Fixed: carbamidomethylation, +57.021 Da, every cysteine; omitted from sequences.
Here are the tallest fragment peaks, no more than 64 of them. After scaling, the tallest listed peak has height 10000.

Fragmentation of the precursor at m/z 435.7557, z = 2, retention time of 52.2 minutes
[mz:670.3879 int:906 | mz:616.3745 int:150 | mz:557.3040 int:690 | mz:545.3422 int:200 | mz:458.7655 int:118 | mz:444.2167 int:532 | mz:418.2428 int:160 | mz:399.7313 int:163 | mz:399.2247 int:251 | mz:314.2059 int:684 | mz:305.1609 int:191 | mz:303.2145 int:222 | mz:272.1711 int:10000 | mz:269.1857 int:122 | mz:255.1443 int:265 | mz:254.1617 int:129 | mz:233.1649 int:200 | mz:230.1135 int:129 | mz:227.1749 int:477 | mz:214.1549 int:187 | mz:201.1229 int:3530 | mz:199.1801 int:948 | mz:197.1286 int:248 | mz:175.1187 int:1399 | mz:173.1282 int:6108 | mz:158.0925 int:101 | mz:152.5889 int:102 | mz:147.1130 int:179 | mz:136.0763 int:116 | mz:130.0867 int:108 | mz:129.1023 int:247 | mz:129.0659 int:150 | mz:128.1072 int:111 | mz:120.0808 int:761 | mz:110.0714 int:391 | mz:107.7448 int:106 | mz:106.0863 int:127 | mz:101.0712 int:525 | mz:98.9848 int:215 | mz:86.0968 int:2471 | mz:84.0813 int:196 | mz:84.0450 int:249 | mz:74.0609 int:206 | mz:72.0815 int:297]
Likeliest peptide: TVIIGDPR 0.99
Mods: none
Formula: C38H67N11O12
Precursor error: -0.3 ppm
Share of listed intensity explained: 84%
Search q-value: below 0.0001
Protein match: Leucine dehydrogenase (BATR1942_10345, A0ABM5LYN3)
Organism: Bacillus atrophaeus
Observed mass: 869.497 Da
Stretches of unproven order: T1-V2, G5-D6
Ions assigned: 272.1711 [y(2)], 173.1282 [a(2)], 201.1229 [b(2)], 86.0968 [imm L/I], 175.1187 [y(1)], 199.1801 [int II-CO], 670.3879 [y(6)], 557.3040 [y(5)], 314.2059 [b(3)], 444.2167 [y(4)], 227.1749 [int II], 72.0815 [imm V], 255.1443 [y(2)-NH3], 399.2247 [int IIGD], 74.0609 [a(1)], 254.1617 [y(2)-H2O], 158.0925 [y(1)-NH3]

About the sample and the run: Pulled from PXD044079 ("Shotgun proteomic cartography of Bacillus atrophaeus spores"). Species sampled: Bacillus atrophaeus ATCC 9372. Sample conditions: strain: ATCC 9372; material: spores; extract: SDS-PAGE single band, trypsin digest. Digestion was done with trypsin. MS instrument: Q Exactive HF.